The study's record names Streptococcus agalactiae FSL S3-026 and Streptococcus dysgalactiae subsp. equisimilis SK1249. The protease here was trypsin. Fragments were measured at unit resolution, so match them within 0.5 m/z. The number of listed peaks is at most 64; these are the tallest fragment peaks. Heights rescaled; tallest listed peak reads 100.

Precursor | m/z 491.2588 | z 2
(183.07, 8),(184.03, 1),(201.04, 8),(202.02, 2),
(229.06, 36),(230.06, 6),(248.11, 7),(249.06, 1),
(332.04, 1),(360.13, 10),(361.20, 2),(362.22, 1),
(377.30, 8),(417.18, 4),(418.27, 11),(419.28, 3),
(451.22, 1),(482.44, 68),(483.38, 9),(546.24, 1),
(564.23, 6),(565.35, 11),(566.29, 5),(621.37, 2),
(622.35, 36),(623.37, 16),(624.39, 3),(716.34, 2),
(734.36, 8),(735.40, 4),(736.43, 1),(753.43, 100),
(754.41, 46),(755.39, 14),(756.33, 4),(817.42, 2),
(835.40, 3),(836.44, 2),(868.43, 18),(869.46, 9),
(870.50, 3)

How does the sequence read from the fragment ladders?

From precursor m/z 491.2588 and charge 2+, the neutral mass comes to 980.503 Da.

y ladder, starting at 19.018 for water plus a proton, read from the C-terminus:
y2 248.11: +229.09 = a gap (could be D + N, or K/Q + T, in either order)
y3 361.20: +113.09 = L/I
y4 418.27: +57.07 = G
y5 565.35: +147.08 = F
y6 622.35: +57.00 = G
y7 753.43: +131.08 = M
y8 868.43: +115.00 = D
MH+ exceeds the last y ion by 113.08, corresponding to L/I

b ions, from the N-terminus, starting at a proton (1.007):
b2 229.06: +228.05 = a gap (could be D + L/I, or E + V, or M + P, or N + N, in either order)
b3 360.13: +131.07 = M
b4 417.18: +57.05 = G
b5 564.23: +147.05 = F
b6 621.37: +57.14 = G
b7 734.36: +112.99 = L/I
b8 835.40: +101.04 = T
The whole peptide (MH+ - H2O) lies 128.10 above the last b ion, matching K/Q

Calculated mass 980.500 Da; matched peptide IDMGFGITK. The steps do not tell L from I or K from Q, so the letters chosen there are not shown by the ladders.

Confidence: 99%
Peak assignments:
m/z 248.11: y2
m/z 361.20: y3
m/z 418.27: y4
m/z 565.35: y5
m/z 622.35: y6
m/z 753.43: y7
m/z 377.30: y7²⁺
m/z 868.43: y8
m/z 229.06: b2
m/z 360.13: b3
m/z 417.18: b4
m/z 564.23: b5
m/z 621.37: b6
m/z 734.36: b7
m/z 835.40: b8
m/z 546.24: b5-H2O
m/z 716.34: b7-H2O
m/z 817.42: b8-H2O
m/z 201.04: a2
m/z 482.44: parent-H2O²⁺
m/z 419.28: y4 13C
m/z 566.29: y5 13C
m/z 623.37: y6 13C
m/z 754.41: y7 13C
m/z 836.44: b8 13C
m/z 869.46: y8 13C